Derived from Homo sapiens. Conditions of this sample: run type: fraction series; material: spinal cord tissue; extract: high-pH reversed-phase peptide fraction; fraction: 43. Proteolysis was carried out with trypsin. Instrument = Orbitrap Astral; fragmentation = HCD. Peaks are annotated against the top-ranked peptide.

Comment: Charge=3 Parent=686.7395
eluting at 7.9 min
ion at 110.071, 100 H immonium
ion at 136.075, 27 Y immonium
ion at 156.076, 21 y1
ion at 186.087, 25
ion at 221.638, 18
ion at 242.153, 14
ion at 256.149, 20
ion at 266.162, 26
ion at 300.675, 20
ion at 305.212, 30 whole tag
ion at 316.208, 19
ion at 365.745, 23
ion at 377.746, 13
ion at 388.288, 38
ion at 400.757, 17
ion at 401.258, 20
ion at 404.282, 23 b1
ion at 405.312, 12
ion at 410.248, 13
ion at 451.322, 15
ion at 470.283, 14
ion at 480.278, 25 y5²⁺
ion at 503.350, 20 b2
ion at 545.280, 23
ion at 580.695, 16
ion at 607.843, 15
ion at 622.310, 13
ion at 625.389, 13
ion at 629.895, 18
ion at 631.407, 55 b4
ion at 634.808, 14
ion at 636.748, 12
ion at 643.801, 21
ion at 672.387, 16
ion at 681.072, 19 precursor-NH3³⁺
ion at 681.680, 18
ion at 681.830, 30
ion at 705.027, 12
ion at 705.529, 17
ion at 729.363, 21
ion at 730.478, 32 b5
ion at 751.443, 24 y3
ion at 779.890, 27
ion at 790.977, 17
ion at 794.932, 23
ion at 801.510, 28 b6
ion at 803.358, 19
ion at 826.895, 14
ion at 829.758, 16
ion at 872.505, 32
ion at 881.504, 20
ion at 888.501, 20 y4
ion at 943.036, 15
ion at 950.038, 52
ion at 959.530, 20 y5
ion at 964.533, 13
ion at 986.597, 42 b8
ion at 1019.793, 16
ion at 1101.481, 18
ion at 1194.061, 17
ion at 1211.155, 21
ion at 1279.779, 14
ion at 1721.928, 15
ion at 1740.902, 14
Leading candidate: [TMTpro]-VVAGVANALAHK[TMTpro]YH
Confidence in the match: 0.99
Mods: a TMTpro tag on the N-terminus and a TMTpro tag on K12 | Elemental formula: C82[13C]14H154N22[15N]4O23 | Calculated monoisotopic mass: 2057.2031 Da | Precursor error: -3.1 ppm | Matched intensity: 34% | Cleavages seen: 10 of 13 | Measured neutral mass: 2057.197 Da